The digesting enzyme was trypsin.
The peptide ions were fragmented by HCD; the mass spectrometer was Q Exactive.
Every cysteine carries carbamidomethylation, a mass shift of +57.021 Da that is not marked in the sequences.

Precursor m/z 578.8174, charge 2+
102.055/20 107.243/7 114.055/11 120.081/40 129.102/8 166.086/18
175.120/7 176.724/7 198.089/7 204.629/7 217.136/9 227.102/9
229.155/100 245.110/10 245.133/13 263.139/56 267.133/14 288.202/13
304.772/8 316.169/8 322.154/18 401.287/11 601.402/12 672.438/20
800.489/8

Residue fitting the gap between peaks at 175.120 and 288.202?
The residue mass of leucine or isoleucine (L/I) is 113.084, which matches the gap of 113.082.

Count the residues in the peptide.
Number of residues: 10.

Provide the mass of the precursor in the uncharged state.
Using (m/z − 1.00728) × 2, the mass is 1155.620 Da.

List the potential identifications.
(ac)-AENQASLLLR
Posterior probability: 99%

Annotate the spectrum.
ion	m/z
y1	175.12
y2	288.20
y3	401.29
y5	601.40
y6	672.44
y7	800.49
b1	114.06
imm. E	102.06

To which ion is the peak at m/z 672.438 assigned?
At m/z 672.438 the ion is y6, which denotes the last 6 residues (ASLLLR), charge 1+.

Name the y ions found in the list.
y1, y2, y3, y5, y6 and y7.